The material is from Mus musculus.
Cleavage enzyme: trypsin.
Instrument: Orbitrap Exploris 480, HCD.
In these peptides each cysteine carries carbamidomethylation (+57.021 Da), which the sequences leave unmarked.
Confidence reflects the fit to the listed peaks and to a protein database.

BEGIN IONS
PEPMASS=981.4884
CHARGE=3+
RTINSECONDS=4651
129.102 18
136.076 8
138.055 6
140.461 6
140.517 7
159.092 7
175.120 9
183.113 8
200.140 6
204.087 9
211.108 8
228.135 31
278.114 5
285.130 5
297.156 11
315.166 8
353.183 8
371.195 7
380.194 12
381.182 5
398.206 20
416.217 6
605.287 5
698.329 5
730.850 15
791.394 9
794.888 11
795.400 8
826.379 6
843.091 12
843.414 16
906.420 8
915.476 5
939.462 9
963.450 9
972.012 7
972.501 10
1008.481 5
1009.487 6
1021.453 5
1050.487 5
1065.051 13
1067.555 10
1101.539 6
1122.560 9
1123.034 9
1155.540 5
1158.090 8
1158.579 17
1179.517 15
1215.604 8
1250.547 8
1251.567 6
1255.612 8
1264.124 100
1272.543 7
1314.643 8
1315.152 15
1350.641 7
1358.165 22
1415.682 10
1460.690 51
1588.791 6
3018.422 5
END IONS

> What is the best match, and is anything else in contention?
LNSTPDADWLQLKPLAGTDDSVVSEDR [0.99]

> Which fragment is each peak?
{"159.092": "imm. W", "175.120": "y1", "200.140": "a2", "211.108": "b2-NH3", "228.135": "b2", "297.156": "b3-H2O", "315.166": "b3", "398.206": "b4-H2O", "416.217": "b4", "605.287": "y5", "730.850": "y14++", "791.394": "y7", "794.888": "y15++", "906.420": "y8", "915.476": "y17++", "972.012": "y18++", "1021.453": "y9", "1065.051": "y19++", "1122.560": "y20++", "1158.090": "y21++", "1179.517": "y11", "1215.604": "y22++", "1250.547": "y12", "1255.612": "y23-NH3++", "1264.124": "y23++", "1314.643": "y24++", "1315.152": "y24++ M+1", "1358.165": "y25++", "1460.690": "y14", "1588.791": "y15"}

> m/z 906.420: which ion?
That's y8 at m/z 906.420, in other words the last 8 residues (DSVVSEDR), charge 1+.

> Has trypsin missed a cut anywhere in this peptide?
No.